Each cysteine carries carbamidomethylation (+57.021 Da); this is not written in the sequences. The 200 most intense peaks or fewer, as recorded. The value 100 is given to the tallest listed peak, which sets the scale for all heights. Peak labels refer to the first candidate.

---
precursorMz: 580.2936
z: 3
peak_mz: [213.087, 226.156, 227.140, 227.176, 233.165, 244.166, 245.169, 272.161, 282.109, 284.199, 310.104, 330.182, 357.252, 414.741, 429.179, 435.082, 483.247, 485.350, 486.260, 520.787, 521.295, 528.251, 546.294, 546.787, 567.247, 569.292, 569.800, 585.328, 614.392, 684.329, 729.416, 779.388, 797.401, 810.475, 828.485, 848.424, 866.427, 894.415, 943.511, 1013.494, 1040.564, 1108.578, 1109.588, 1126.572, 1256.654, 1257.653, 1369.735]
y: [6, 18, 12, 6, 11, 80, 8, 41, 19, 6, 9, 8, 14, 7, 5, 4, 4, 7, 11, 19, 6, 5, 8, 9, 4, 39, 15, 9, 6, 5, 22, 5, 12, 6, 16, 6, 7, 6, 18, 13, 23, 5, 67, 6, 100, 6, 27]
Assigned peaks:
ion	m/z
y2 +PK	244.17
y3 +L	357.25
y4 +K	485.35
y5 +E	614.39
y6 +D	729.42
y7 +V	828.49
y7++	414.74
y8 +D	943.51
y9 +P	1040.56
y9++	520.79
b3 +TGL	272.16
y2-H2O	226.16
y2-NH3	227.14
y7-H2O	810.48
y10-H3PO4	1109.59
y11-H3PO4	1256.65
y12-H3PO4	1369.74
int(PD)	213.09
int(LL)	227.18
int(GLL)	284.20
int(DEKL)	486.26
y2 13C	245.17
y11-H3PO4 13C	1257.65
Peptide call: TGLLFS[Phospho]PDVDEKLPK
How sure: 0.99
Chemical formula: C76H124N17O27P | Calculated mass: 1737.8590 Da | Explained intensity: 70% | Neutral mass: 1737.859 Da | Residues whose order the peaks leave open: T1-L3, L4-S6, P14-K15

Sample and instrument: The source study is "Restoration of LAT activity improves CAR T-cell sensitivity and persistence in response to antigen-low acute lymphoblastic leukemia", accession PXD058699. Organism: Homo sapiens. Digestion protease: trypsin. Instrument: Q Exactive HF-X. Processing: isotope clusters collapsed and converted to charge 1; other peaks left as measured.